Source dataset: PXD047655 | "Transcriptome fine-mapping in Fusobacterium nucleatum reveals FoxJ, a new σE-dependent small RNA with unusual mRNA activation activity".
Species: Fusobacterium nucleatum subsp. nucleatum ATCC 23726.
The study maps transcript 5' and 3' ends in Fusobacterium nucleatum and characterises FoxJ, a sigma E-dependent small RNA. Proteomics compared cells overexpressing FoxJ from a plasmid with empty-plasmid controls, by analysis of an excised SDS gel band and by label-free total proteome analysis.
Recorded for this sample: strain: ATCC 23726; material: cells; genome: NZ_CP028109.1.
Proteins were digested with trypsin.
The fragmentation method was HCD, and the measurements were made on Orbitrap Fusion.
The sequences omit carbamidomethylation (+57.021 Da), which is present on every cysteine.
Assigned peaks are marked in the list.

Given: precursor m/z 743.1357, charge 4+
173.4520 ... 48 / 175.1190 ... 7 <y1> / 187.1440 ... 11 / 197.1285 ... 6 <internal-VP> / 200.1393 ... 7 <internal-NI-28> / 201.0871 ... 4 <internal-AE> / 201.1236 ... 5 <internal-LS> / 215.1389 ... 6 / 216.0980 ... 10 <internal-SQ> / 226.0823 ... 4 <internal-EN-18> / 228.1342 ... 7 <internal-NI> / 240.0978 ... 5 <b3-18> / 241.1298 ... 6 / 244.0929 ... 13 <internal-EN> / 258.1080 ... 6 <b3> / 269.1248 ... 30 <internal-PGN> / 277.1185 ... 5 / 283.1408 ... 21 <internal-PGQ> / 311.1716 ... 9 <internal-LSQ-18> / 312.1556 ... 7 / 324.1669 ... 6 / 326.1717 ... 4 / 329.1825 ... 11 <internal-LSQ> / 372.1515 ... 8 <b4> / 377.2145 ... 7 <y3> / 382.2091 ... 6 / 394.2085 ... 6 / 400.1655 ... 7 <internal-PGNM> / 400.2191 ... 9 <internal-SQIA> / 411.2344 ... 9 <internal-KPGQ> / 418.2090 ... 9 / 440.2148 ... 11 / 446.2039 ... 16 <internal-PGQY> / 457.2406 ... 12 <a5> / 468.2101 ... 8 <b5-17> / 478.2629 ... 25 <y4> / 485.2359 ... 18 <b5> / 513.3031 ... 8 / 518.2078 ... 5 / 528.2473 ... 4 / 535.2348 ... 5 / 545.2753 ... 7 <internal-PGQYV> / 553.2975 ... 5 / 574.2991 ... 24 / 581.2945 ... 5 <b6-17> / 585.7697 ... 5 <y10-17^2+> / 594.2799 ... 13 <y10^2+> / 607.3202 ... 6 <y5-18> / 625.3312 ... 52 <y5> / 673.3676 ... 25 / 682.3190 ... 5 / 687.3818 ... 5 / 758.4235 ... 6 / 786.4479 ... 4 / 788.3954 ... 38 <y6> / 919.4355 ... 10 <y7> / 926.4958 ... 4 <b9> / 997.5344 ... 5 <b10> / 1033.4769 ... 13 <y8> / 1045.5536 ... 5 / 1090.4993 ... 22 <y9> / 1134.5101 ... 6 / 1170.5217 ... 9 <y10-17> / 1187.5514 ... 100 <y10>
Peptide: GAENILSQIAIKPGQYVPGNMYFTTTR (99%)
Mods: none | Precursor mass error: +0.7 ppm | Backbone bonds with an ion: 14 of 26 | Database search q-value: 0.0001 | Source protein: Tyrosine phenol-lyase (tpl, Q8RHM6) | Location: 104-130